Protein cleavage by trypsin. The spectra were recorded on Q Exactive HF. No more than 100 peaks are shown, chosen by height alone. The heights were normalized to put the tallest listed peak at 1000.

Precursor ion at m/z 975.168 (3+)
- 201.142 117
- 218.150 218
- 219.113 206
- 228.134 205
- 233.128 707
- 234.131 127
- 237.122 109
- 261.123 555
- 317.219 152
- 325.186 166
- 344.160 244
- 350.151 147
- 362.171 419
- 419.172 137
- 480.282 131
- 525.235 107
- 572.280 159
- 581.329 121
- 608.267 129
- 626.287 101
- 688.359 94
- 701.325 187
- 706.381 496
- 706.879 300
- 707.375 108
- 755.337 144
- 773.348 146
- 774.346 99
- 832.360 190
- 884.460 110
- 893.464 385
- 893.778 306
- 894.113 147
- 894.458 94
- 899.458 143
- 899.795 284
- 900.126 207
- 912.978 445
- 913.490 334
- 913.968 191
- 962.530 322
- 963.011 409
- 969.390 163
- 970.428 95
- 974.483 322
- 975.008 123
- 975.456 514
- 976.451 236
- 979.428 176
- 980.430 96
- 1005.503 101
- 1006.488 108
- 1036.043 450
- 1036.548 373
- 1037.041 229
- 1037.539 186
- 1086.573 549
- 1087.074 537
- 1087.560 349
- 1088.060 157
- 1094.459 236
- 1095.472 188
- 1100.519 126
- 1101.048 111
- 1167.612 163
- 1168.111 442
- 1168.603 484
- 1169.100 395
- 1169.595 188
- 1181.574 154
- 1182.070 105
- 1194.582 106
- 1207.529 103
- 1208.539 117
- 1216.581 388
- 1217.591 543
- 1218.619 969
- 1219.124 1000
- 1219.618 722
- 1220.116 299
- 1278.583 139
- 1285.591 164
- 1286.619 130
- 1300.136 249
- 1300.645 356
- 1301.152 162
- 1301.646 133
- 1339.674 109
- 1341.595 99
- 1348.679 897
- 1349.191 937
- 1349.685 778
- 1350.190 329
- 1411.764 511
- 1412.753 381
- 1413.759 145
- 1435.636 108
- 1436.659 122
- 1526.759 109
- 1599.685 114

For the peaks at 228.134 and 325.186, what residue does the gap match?
It works out to 97.052, which fits proline (P) (residue mass 97.053).

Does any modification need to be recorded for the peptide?
No reportable modification.

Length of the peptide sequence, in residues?
The peptide has 25 residues.

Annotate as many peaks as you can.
{"218.150": "y2", "228.134": "b2", "317.219": "y3", "325.186": "b3", "344.160": "PYT-H2O internal", "362.171": "PYT internal", "480.282": "y4", "525.235": "PYTY internal", "572.280": "b5-NH3", "581.329": "y5", "706.381": "y12^2", "706.879": "y12^2 iso1", "707.375": "y12^2 iso2", "773.348": "PYTYTF internal", "774.346": "PYTYTF internal iso1", "884.460": "y15^2", "899.458": "y23^3", "899.795": "y23^3 iso1", "900.126": "y23^3 iso2", "912.978": "y16^2", "1036.043": "y18^2", "1036.548": "y18^2 iso1", "1037.041": "y18^2 iso2", "1037.539": "y18^2 iso3", "1086.573": "y19^2", "1087.074": "y19^2 iso1", "1168.111": "y20^2", "1168.603": "y20^2 iso1", "1169.100": "y20^2 iso2", "1169.595": "y20^2 iso3", "1218.619": "y21^2", "1219.124": "y21^2 iso1", "1219.618": "y21^2 iso2", "1220.116": "y21^2 iso3", "1300.136": "y22^2", "1300.645": "y22^2 iso1", "1301.152": "y22^2 iso2", "1301.646": "y22^2 iso3", "1339.674": "y23-H2O^2", "1348.679": "y23^2", "1349.191": "y23^2 iso1", "1349.685": "y23^2 iso2", "1350.190": "y23^2 iso3", "1411.764": "y12", "1526.759": "y13"}

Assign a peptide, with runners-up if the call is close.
{"NLPYTYTFVGQLDPFRSETLTYVAK": 0.99}